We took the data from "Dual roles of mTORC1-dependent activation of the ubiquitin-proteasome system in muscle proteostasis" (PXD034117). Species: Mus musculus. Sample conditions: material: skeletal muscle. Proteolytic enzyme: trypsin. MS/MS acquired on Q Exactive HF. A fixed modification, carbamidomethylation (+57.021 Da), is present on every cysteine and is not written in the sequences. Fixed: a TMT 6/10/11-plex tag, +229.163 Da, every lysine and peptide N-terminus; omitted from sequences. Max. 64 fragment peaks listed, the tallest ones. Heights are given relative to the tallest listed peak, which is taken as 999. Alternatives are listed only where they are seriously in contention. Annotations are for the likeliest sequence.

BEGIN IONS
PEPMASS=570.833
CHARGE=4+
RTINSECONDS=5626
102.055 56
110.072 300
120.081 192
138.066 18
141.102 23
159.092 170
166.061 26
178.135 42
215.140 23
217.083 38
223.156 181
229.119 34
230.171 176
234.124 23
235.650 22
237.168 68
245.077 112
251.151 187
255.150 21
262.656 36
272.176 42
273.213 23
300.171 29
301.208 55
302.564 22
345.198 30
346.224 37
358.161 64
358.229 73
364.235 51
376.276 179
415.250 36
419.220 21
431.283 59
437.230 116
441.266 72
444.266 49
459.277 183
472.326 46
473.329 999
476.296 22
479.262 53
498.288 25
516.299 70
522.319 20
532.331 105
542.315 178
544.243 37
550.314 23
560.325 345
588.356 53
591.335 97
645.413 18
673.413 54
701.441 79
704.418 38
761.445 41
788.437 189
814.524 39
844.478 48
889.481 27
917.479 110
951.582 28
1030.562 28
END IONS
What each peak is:
- y_1 +K, 376.276
- y_2 +P, 473.329
- y_2++, 237.168
- y_3 +D, 588.356
- y_4 +L, 701.441
- y_5 +I, 814.524
- y_6 +H, 951.582
- y_6++, 476.296
- b_1 +A, 301.208
- b_2 +G, 358.229
- b_3 +T, 459.277
- b_4 +T, 560.325
- b_5 +L, 673.413
- b_6 +D, 788.437
- b_7 +E, 917.479
- b_8 +I, 1030.562
- b_3-H2O, 441.266
- b_4-H2O, 542.315
- a_1, 273.213
- a_3, 431.283
- a_4, 532.331
- a_5, 645.413
- a_7, 889.481
- internal-TL, 215.140
- internal-DE-CO, 217.083
- internal-LH-CO, 223.156
- internal-LD, 229.119
- internal-DE, 245.077
- internal-LH, 251.151
- internal-IW-CO, 272.176
- internal-IW, 300.171
- internal-LDE, 358.161
- internal-LHI, 364.235
- internal-WLH, 437.230
- internal-HILD, 479.262
- internal-DEIW, 544.243
- internal-IWLH, 550.314
- imm E, 102.055
- imm H, 110.072
- imm W, 159.092
- tag ion, 230.171
Match: AGTTLDEIWLHILDPK - 0.99
Chemical formula: C100[13C]8H172N22[15N]2O29 | Monoisotopic mass: 2279.2931 Da | Explained intensity: 83% | Backbone bonds with an ion: 14 of 15 | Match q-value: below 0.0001 | Protein: Myomesin-3 (Myom3, A2ABU4) | Residues: 1271-1286 | Organism: Mus musculus